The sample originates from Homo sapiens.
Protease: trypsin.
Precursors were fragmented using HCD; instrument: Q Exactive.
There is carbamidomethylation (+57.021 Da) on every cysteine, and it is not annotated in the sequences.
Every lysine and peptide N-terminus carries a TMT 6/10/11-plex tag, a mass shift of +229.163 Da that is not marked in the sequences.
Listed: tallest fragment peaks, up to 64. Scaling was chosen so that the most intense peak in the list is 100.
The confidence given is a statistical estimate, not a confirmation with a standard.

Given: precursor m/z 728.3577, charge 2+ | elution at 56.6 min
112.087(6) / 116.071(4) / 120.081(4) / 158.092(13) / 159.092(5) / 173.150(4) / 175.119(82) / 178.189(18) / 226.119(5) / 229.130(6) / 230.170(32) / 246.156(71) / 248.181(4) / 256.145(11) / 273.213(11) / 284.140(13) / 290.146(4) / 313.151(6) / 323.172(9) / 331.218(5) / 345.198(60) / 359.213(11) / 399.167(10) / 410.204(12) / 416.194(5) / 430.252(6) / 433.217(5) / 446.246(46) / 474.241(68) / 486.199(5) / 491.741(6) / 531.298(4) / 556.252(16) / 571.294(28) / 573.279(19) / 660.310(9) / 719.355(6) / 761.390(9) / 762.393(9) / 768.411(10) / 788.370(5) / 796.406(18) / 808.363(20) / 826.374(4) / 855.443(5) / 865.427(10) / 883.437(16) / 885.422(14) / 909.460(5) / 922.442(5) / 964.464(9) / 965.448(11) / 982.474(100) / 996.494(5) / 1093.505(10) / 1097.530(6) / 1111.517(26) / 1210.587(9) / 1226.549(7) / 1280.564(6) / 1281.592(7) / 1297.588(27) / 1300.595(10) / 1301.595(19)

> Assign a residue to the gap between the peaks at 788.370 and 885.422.
The spacing of 97.052 matches proline (P), whose residue mass is 97.053.

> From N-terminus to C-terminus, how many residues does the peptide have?
Peptide length = 10 residues.

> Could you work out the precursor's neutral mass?
1454.701 Da, calculated as (m/z − 1.00728) × 2.

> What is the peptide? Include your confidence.
DEPPQSPWDR [99%]

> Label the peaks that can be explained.
immonium R-NH3 112.087
y1-NH3 158.092
immonium W 159.092
y1 175.119
internal-PQ 226.119
tag ion 230.170
internal-PW-CO 256.145
internal-PW 284.140
y2 290.146
internal-PQS 313.151
internal-PPQ 323.172
b1 345.198
internal-PWD 399.167
internal-PPQS 410.204
a2 446.246
b2 474.241
internal-SPWD 486.199
y8²⁺ 491.741
b3 571.294
y4 573.279
y5 660.310
parent-H2O²⁺ 719.355
a5 768.411
y6 788.370
b5 796.406
a6 855.443
b6-H2O 865.427
b6 883.437
y7 885.422
y8-H2O 964.464
y8-NH3 965.448
y8 982.474
y9-H2O 1093.505
y9 1111.517
b9 1281.592

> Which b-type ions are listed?
b1, b2, b3, b5, b6 and b9.

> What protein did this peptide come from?
Apolipoprotein A-I (APOA1, P02647), residues 25 to 34.

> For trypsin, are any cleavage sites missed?
There are none.

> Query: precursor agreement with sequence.
Since the calculated m/z is 728.3569, the error works out to +1.1 ppm.